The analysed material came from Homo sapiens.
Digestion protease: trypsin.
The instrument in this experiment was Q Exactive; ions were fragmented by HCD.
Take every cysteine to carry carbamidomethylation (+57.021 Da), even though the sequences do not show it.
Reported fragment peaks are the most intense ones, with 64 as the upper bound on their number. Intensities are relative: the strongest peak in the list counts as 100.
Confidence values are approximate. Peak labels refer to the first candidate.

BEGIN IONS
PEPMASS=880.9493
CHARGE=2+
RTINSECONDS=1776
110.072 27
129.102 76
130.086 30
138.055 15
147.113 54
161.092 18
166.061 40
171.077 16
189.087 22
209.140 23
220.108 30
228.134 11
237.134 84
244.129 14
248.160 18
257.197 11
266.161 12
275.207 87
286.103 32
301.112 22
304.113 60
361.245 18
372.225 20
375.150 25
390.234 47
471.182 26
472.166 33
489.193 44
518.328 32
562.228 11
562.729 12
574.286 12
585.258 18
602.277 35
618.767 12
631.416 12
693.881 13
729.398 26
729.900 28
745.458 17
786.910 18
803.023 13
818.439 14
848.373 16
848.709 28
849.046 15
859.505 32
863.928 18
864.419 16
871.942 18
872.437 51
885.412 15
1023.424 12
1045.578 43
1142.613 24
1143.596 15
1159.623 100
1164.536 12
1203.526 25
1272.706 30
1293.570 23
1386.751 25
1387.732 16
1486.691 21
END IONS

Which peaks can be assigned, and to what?
mz,ion
147.113,y(1)
275.207,y(2)
390.234,y(3)
518.328,y(4)
631.416,y(5)
745.458,y(6)
859.505,y(7)
1045.578,y(8)
1159.623,y(9)
1272.706,y(10)
1386.751,y(11)
693.881,y(11)^2
729.398,y(12)^2
786.910,y(13)^2
189.087,b(2)
304.113,b(3)
375.150,b(4)
489.193,b(5)
602.277,b(6)
1486.691,b(13)
129.102,y(1)-H2O
130.086,y(1)-NH3
257.197,y(2)-H2O
372.225,y(3)-H2O
171.077,b(2)-H2O
286.103,b(3)-H2O
471.182,b(5)-H2O
472.166,b(5)-NH3
161.092,a(2)
574.286,a(6)
871.942,precursor-H2O^2
872.437,precursor-NH3^2
228.134,internal NI
244.129,internal KD
301.112,internal DAN
729.900,y(12)^2 M+1

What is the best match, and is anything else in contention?
TSDANINWNNLKDKK
Probability: 99%
Alternatives: -

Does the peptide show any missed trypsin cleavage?
2 found, after K12 and K14.